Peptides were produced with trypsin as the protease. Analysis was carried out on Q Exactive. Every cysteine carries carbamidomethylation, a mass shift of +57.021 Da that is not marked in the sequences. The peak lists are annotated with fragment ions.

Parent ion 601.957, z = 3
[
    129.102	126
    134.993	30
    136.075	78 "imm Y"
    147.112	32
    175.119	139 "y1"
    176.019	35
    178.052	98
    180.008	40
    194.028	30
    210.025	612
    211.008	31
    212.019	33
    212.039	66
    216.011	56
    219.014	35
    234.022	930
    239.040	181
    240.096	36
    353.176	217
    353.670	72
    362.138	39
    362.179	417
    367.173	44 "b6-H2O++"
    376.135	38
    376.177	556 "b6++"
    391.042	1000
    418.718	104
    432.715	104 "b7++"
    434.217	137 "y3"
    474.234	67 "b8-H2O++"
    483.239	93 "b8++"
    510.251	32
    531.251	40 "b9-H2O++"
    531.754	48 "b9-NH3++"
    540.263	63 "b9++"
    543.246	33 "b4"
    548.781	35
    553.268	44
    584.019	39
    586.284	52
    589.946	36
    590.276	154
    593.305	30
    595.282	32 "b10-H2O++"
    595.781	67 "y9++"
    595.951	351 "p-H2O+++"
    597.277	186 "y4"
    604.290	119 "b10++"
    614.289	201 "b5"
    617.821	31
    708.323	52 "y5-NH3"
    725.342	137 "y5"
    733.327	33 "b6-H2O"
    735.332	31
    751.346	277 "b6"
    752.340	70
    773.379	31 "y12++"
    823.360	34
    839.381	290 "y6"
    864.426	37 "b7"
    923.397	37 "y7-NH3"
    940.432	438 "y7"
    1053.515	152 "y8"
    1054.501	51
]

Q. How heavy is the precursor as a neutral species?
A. Take the m/z, subtract 1.00728, multiply what remains by 3, and you get 1802.849 Da.

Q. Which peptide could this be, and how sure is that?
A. EERQAHLTNQYMQR
Confidence: 99%

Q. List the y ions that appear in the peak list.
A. y1, y3, y4, y5, y6, y7, y8, y9 and y12.